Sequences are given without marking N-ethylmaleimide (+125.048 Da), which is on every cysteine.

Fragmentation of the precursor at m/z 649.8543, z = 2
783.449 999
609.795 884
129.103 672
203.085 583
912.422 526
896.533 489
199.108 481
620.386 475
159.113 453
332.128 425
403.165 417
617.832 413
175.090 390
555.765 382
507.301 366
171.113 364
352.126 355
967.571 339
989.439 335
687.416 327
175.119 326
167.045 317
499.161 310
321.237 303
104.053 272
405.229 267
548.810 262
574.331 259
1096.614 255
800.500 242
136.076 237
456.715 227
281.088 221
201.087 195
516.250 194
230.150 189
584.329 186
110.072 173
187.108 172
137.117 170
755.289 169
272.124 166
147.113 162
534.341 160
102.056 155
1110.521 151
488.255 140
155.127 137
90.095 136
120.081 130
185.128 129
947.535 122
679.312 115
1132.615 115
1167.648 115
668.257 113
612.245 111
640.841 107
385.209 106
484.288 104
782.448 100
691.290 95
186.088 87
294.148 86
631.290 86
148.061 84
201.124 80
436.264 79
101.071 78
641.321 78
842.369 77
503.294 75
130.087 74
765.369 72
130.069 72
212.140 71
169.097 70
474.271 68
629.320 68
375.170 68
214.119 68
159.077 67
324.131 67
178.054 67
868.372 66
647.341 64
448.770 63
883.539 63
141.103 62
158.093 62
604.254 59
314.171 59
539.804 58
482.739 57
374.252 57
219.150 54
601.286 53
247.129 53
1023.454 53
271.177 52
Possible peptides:
1) MAEALYIADR[+10.0083]K[+8.0142]	90%
Chemical formula: C44[13C]12H93N9[15N]6O17S
Monoisotopic mass: 1297.6819 Da
Error: +9.3 ppm
Explained intensity: 39%
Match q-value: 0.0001
Protein: Puff-specific protein Bx42 (Bx42, P39736)
Observed mass: 1297.694 Da
Order not fixed by the main ion series: none
Ion assignments: Imm-E at 102.056 | Imm-M at 104.053 | Imm-Y at 136.076 | y1-H2O at 137.117 | y1 at 155.127 | a2 at 175.090 | b2 at 203.085 | internal-AEA at 272.124 | internal-EAL at 314.171 | y2 at 321.237 | b3 at 332.128 | a4 at 375.170 | internal-AEAL at 385.209 | b4 at 403.165 | y3 at 436.264 | y7++ at 448.770 | y8++ at 484.288 | a5 at 488.255 | y4 at 507.301 | b5 at 516.250 | y9-H2O++ at 539.804 | y9++ at 548.810 | y10++ at 584.329 | y5 at 620.386 | precursor-H2O++ at 640.841 | b6 at 679.312 | y6 at 783.449 | y7 at 896.533 | y8 at 967.571 | y9 at 1096.614 | y10 at 1167.648

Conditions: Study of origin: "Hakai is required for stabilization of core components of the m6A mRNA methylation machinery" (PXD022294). Sample: Drosophila melanogaster. Conditions of this sample: strain: S2R+; material: cells; silac mix: Hakai knockdown (heavy) vs lacZ control knockdown (light), forward. The proteins underwent trypsin digestion. Run on Q Exactive Plus, fragmented with HCD.